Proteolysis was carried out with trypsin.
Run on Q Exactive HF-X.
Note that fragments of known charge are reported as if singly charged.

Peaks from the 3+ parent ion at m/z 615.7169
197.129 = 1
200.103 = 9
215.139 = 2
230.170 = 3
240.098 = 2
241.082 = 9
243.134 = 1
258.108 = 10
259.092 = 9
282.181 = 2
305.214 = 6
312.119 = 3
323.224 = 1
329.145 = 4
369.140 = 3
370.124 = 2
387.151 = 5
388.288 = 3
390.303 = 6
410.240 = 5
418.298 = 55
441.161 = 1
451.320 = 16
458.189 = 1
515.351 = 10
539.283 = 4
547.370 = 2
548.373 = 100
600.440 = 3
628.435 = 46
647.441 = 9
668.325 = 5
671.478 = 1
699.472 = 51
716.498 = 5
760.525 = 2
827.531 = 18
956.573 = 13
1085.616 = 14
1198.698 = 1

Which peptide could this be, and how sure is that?
(tmtpro)-IPLAQEEIVPK(tmtpro)
Chance of being right: 0.99

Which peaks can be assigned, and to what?
y1 = 451.320, y2 = 548.373, y3 = 647.441, y4 = 760.525, b1 = 418.298, b2 = 515.351, b3 = 628.435, b4 = 699.472, b5 = 827.531, b6 = 956.573, b7 = 1085.616, b8 = 1198.698, a1 = 390.303, a3 = 600.440, a4 = 671.478, internal VP = 197.129, internal AQ = 200.103, internal EI-CO = 215.139, internal QE-H2O = 240.098, internal EE-H2O = 241.082, internal EI = 243.134, internal QE = 258.108, internal EE = 259.092, internal PLA = 282.181, internal AQE = 329.145, internal QEE-H2O = 369.140, internal QEE = 387.151, internal PLAQ = 410.240, internal AQEE = 458.189, internal PLAQE = 539.283, internal PLAQEE = 668.325, whole tag = 305.214